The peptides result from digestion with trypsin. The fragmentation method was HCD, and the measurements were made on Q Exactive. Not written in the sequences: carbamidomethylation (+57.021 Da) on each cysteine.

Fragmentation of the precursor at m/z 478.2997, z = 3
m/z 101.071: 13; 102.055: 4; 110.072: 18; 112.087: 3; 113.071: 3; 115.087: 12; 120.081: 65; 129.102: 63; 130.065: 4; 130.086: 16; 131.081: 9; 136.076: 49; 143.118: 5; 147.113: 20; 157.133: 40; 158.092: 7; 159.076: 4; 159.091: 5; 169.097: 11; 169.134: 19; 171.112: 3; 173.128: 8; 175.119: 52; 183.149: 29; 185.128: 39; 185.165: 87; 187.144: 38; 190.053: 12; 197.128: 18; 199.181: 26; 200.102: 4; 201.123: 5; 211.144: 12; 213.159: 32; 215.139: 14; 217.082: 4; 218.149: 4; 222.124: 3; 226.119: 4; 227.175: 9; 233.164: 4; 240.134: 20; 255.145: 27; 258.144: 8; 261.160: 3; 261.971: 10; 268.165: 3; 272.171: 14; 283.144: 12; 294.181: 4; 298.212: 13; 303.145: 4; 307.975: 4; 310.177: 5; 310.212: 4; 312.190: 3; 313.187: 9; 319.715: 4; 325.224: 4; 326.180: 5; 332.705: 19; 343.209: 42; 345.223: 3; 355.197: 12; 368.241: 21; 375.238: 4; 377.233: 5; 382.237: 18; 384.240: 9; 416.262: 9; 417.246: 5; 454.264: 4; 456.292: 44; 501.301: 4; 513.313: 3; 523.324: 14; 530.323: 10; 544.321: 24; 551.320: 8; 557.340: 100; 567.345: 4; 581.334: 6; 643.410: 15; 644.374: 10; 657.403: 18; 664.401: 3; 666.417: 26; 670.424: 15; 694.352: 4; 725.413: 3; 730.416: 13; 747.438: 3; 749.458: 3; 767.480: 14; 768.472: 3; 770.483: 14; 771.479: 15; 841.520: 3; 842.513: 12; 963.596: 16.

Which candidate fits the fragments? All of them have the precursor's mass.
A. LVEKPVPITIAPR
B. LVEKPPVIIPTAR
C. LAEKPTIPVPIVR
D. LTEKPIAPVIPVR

A, sequence LVEKPVPITIAPR. b and y ions matched to peaks: 13 for A, 9 for B, 3 for C and 3 for D.

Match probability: 0.99
Peaks accounted for:
m/z 175.119: y1
m/z 272.171: y2
m/z 343.209: y3
m/z 456.292: y4
m/z 557.340: y5
m/z 670.424: y6
m/z 767.480: y7
m/z 384.240: y7 2+
m/z 963.596: y9
m/z 213.159: b2
m/z 567.345: b5
m/z 666.417: b6
m/z 382.237: b7 2+
m/z 158.092: y1-NH3
m/z 255.145: y2-NH3
m/z 326.180: y3-NH3
m/z 749.458: y7-H2O
m/z 375.238: y7-H2O 2+
m/z 185.165: a2
m/z 294.181: int. PVP
m/z 310.212: int. VPI
m/z 312.190: int. PIT
m/z 325.224: int. KPV
m/z 355.197: int. EKP
m/z 454.264: int. VEKP
m/z 102.055: Imm-E
m/z 112.087: Imm-R-NH3